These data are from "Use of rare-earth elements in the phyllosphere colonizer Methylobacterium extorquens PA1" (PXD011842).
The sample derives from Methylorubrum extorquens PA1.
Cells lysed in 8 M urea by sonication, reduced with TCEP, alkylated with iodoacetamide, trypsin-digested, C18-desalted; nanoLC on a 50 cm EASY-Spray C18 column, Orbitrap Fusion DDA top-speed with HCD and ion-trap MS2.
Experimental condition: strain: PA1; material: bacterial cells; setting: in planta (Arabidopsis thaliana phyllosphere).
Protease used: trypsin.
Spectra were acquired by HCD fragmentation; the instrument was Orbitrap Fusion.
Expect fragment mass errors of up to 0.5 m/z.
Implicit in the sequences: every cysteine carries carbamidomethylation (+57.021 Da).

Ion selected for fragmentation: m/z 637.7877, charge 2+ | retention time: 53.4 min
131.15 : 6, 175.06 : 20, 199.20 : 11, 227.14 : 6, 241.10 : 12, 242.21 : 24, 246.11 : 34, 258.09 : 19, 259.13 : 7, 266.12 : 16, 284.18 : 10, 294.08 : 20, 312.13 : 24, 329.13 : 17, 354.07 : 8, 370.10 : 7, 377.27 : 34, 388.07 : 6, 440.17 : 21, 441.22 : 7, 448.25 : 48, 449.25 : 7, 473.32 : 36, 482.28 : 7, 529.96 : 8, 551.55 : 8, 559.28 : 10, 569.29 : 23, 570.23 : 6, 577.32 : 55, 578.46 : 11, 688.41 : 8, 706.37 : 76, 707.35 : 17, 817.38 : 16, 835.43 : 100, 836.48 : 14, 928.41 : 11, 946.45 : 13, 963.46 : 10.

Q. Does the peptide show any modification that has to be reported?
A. Yes. Modification(s): cyclisation to pyroglutamate on the N-terminus.

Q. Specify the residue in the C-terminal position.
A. R = arginine.

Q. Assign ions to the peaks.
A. 175.06 y(1); 199.20 b(2); 246.11 y(2); 284.18 a(3); 294.08 b(3)-H2O; 312.13 b(3); 377.27 y(3); 440.17 b(4); 441.22 b(4) iso1; 448.25 y(4); 449.25 y(4) iso1; 473.32 y(8)-H2O^2+; 482.28 y(8)^2+; 529.96 y(9)-H2O^2+; 559.28 y(5)-H2O; 569.29 b(5); 570.23 b(5) iso1; 577.32 y(5); 578.46 y(5) iso1; 688.41 y(6)-H2O; 706.37 y(6); 707.35 y(6) iso1; 817.38 y(7)-H2O; 835.43 y(7); 836.48 y(7) iso1; 946.45 y(8)-NH3; 963.46 y(8)

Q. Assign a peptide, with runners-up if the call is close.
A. (-17.03)-QSLQEEEAMAR - 99%

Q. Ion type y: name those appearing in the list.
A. y1, y2, y3, y4, y5, y6, y7 and y8.

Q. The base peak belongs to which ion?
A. m/z 835.43, ion y(7), the last 7 residues (EEEAMAR), charge 1+.